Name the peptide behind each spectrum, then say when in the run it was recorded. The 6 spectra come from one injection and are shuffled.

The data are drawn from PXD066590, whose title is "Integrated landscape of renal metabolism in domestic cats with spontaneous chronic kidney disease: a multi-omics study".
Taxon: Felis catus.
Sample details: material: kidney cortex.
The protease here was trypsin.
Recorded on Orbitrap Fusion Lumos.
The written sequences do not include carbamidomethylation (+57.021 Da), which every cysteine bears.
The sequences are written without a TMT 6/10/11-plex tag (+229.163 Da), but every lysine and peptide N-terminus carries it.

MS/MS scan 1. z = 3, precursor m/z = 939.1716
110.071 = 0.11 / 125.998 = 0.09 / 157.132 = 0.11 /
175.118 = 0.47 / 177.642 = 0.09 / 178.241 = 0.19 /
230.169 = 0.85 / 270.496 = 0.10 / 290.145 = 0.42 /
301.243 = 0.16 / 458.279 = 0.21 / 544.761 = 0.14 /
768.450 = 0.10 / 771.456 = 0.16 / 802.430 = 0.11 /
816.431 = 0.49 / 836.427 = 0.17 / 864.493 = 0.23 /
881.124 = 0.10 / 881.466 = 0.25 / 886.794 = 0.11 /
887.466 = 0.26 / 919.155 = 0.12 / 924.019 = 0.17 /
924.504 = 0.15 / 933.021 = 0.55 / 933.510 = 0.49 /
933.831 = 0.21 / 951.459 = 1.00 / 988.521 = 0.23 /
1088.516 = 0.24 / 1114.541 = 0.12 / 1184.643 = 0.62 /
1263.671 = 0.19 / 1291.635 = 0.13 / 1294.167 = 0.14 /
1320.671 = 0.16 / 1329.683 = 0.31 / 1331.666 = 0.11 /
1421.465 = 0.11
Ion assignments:
175.118 y1
290.145 y2
988.521 y6
1184.643 y8
771.456 y9(2+)
864.493 y10(2+)
933.021 y11(2+)
458.279 b2
836.427 b5
951.459 b6
1088.516 b7
544.761 b7(2+)
816.431 b9(2+)
1263.671 b15(2+)
924.019 y11-18(2+)
924.504 y11-17(2+)
301.243 a1
110.071 immonium H
230.169 whole tag
Peptide: VETNYDHWKPVPEKDDR
Match confidence: 99%
RT (min): 52.8

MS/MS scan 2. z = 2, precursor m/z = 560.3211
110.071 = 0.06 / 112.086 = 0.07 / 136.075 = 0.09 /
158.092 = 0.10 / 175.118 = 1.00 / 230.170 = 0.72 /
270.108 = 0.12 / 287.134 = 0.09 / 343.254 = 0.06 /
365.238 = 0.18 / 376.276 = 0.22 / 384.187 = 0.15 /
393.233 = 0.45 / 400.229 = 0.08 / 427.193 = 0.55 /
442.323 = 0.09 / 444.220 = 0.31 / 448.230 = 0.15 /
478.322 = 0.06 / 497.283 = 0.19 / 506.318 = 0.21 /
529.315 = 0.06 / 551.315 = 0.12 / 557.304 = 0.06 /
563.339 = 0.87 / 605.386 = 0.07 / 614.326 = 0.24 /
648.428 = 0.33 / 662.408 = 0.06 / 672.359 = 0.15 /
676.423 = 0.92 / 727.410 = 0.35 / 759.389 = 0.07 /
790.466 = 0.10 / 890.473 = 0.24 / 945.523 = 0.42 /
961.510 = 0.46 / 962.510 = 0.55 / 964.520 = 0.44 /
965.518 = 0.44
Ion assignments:
175.118 y1
444.220 y4
557.304 y5
614.326 y6
727.410 y7
393.233 b1
506.318 b2
563.339 b3
676.423 b4
945.523 b7
158.092 y1-17
427.193 y4-17
365.238 a1
478.322 a2
648.428 a4
551.315 prec-18(2+)
270.108 int PGD
112.086 immonium R-17
136.075 immonium Y
230.170 whole tag
Peptide: YLGIPGDR
Match confidence: 99%
RT (min): 66.5

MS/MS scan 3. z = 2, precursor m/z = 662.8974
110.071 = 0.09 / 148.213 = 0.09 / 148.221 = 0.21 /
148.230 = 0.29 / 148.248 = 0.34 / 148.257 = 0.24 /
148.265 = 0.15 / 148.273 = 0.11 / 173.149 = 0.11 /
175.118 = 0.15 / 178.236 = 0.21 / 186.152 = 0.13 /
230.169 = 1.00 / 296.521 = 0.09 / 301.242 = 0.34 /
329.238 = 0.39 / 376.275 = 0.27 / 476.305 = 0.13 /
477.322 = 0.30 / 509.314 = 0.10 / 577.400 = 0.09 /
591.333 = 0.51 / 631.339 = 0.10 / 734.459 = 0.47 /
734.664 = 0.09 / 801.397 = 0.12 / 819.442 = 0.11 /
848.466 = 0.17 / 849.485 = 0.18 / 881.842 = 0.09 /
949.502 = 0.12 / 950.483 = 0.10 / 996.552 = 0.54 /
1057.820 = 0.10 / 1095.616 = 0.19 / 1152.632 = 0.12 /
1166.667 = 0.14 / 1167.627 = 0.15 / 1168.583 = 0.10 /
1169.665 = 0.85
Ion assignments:
376.275 y1
477.322 y2
734.459 y5
849.485 y6
996.552 y7
329.238 b1
476.305 b2
591.333 b3
848.466 b6
301.242 a1
230.169 whole tag
Peptide: VFDGSITK
Match confidence: 99%
RT (min): 82.6

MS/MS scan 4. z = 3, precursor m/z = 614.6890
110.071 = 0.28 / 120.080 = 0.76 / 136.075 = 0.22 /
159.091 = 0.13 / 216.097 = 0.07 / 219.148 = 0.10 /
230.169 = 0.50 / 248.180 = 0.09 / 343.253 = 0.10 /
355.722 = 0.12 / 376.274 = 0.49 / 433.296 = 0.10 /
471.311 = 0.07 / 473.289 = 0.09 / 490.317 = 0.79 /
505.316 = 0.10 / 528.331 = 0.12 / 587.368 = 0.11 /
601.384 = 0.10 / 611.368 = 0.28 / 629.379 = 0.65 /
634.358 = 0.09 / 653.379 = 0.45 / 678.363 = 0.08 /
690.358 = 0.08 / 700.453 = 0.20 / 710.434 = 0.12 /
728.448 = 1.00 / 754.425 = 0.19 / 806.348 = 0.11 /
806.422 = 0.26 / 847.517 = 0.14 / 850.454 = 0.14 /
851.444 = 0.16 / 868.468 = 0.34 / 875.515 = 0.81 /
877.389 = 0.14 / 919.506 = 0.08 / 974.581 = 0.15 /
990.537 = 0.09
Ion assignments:
376.274 y1
490.317 y2
653.379 y3
754.425 y4
868.468 y5
343.253 b1
471.311 b3
528.331 b4
629.379 b5
728.448 b6
875.515 b7
974.581 b8
473.289 y2-17
850.454 y5-18
851.444 y5-17
611.368 b5-18
710.434 b6-18
601.384 a5
700.453 a6
847.517 a7
216.097 int NT
120.080 immonium F
136.075 immonium Y
230.169 whole tag
Peptide: LGAGTVFVNTYNK
Match confidence: 99%
RT (min): 114.0

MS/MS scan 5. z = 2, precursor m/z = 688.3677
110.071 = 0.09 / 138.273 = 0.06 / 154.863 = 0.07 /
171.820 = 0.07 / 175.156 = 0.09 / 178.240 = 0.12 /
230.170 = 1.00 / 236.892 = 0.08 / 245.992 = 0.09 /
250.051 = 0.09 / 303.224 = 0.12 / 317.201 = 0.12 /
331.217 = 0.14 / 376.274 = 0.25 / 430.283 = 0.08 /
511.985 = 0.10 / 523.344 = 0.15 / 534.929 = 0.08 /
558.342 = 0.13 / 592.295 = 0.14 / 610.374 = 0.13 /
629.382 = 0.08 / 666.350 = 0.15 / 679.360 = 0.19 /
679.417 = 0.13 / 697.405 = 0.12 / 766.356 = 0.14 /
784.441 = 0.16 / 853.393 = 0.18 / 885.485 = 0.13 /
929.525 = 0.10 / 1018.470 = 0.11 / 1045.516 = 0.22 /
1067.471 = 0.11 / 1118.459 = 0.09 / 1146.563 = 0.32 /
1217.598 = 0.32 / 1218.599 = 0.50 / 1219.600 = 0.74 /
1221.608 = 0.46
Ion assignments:
376.274 y1
523.344 y2
610.374 y3
697.405 y4
784.441 y5
885.485 y6
1045.516 y7
331.217 b1
592.295 b3
766.356 b5
853.393 b6
303.224 a1
679.360 prec-18(2+)
230.170 whole tag
Peptide: TCTSSSFK
Match confidence: 99%
RT (min): 28.7

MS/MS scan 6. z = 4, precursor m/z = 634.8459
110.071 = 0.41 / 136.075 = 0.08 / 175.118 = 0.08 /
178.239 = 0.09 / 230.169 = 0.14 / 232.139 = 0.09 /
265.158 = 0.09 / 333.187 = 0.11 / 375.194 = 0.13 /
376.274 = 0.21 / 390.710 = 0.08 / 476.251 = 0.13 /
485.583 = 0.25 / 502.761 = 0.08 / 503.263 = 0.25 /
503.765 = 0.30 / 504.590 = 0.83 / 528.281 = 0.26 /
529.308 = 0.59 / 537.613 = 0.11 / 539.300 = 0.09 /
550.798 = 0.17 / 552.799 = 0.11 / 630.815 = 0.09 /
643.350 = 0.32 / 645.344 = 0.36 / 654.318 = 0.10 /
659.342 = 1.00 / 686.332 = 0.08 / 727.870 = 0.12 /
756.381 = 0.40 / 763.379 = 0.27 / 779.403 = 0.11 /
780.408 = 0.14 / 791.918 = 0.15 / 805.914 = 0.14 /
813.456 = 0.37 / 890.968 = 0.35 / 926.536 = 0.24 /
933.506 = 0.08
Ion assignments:
175.118 y1
232.139 y2
333.187 y3
529.308 y5
265.158 y5(2+)
643.350 y6
813.456 y8
926.536 y9
763.379 b4
659.342 b9(2+)
727.870 b10(2+)
485.583 b10(3+)
756.381 b11(2+)
504.590 b11(3+)
805.914 b12(2+)
537.613 b12(3+)
890.968 b14(2+)
110.071 immonium H
230.169 whole tag
Peptide: QFEEPRPGFHGVLGINPVTGR
Match confidence: 99%
RT (min): 97.4